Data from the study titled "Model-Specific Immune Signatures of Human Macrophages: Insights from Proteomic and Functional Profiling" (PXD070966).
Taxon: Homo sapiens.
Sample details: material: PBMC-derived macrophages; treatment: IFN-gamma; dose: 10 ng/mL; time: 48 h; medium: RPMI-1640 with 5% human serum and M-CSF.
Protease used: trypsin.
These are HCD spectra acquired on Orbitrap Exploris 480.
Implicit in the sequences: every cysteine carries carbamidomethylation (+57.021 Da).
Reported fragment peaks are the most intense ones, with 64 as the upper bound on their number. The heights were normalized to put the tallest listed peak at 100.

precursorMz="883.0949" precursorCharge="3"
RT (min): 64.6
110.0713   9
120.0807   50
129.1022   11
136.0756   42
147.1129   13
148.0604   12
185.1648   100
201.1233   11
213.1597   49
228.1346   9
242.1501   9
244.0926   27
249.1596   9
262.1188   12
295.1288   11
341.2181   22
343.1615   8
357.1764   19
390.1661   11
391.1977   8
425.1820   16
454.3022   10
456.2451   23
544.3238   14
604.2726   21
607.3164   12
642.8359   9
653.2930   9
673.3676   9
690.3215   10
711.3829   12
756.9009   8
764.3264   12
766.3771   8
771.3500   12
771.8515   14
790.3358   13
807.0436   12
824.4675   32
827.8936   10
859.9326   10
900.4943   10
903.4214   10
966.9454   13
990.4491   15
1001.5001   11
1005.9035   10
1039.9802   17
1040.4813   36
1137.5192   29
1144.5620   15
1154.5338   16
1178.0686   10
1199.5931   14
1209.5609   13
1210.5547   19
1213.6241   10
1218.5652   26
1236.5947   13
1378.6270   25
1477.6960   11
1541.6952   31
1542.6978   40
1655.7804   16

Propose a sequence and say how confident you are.
IVQDIFNYIYSM(+15.99)DENLEFHIK
Match confidence: near certain, 99%

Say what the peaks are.
110.0713,immonium H
120.0807,immonium F
129.1022,y1-H2O
136.0756,immonium Y
147.1129,y1
185.1648,a2
213.1597,b2
228.1346,VQ internal
244.0926,QD internal
262.1188,FN internal
341.2181,b3
343.1615,VQD internal
357.1764,QDI internal
391.1977,NYI internal
425.1820,FNY internal
456.2451,b4
544.3238,y4
673.3676,y5
771.3500,y12 2+
771.8515,y12 2+ isotope
827.8936,y13 2+
900.4943,y7
1039.9802,y16 2+
1040.4813,y16 2+ isotope
1144.5620,y9
1209.5609,y19-NH3 2+
1378.6270,y11
1477.6960,y12-CH4SO
1541.6952,y12
1542.6978,y12 isotope

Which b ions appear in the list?
b2, b3 and b4.

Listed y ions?
y1, y4, y5, y7, y9, y11, y12, y13 and y16.

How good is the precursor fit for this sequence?
Theory gives m/z 883.0965; the error is then -1.8 ppm.